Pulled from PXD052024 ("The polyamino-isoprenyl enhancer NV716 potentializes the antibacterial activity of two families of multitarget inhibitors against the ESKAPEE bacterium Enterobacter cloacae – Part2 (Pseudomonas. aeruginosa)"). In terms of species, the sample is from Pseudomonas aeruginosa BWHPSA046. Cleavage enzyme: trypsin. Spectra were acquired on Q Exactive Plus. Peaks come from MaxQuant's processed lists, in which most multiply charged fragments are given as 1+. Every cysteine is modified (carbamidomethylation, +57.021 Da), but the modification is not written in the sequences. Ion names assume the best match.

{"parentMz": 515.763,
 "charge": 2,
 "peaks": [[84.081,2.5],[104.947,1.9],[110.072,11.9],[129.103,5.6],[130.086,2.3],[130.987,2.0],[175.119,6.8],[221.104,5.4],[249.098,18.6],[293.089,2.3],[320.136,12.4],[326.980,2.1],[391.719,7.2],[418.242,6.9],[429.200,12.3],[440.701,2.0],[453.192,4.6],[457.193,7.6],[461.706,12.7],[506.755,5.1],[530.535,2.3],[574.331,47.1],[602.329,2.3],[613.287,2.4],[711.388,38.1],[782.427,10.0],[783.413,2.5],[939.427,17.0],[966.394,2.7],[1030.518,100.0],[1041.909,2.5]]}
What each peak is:
* 175.119 = y1
* 418.242 = y4
* 574.331 = y6
* 711.388 = y7
* 782.427 = y8
* 391.719 = y8²⁺
* 249.098 = b2
* 320.136 = b3
* 457.193 = b4
* 613.287 = b6
* 221.104 = a2
* 429.200 = a4
* 506.755 = precursor-H2O²⁺
* 1030.518 = precursor
* 110.072 = imm. H
Match: [Gln->pyro-Glu]-QHAHGVTAAR, confident, 99%
Elemental formula: C43H67N17O13
Calculated monoisotopic mass: 1029.5104 Da
Explained intensity: 81%
Residues the ladder does not order: Q1-H2, G5-V6, T7-A9